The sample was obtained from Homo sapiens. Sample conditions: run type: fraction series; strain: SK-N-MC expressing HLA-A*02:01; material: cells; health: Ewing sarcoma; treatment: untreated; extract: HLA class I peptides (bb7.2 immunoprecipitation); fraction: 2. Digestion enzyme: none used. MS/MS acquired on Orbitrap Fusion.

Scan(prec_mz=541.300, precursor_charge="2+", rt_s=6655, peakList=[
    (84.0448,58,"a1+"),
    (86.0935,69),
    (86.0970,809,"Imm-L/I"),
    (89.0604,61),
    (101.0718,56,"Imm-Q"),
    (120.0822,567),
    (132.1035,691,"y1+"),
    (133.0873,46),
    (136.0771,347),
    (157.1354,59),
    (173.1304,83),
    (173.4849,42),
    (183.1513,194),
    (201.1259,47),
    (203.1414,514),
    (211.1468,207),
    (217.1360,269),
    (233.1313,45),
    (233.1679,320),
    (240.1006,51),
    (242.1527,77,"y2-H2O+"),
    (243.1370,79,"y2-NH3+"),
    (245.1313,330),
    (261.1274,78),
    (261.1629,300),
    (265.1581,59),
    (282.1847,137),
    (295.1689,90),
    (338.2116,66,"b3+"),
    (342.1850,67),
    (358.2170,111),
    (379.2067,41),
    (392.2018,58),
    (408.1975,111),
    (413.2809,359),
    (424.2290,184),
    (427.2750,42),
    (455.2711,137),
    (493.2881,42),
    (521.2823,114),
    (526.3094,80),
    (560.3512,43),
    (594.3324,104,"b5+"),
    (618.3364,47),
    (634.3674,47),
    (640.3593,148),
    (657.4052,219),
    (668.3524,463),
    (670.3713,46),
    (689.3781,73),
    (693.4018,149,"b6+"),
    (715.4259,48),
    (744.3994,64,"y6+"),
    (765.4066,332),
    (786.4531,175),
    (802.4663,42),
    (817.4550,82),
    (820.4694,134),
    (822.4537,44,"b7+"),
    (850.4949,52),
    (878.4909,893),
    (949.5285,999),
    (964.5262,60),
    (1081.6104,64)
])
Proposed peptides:
* [Gln->pyro-Glu]-QLIQQVEQL - 98%
PTMs: cyclisation to pyroglutamate on the N-terminus | Calculated monoisotopic mass: 1080.5815 Da | Backbone bonds with an ion: 5 of 8 | Protein match: Transcription factor MafB (MAFB, Q9Y5Q3) | Protein positions: 272-280 | Protein's organism: Homo sapiens | Measured neutral mass: 1080.585 Da | Residues whose order the peaks leave open: Q1-I3
Likely also present: FLYPFPLAL/2 at m/z 540.81, with y2+ 203.1414, b2+ 261.1629, y4+ 413.2809, b3+ 424.2290, b4+ 521.2823, y5+ 560.3512, y6+ 657.4052, b5+ 668.3524, b6+ 765.4066, y7+ 820.4694, b7+ 878.4909, b8+ 949.5285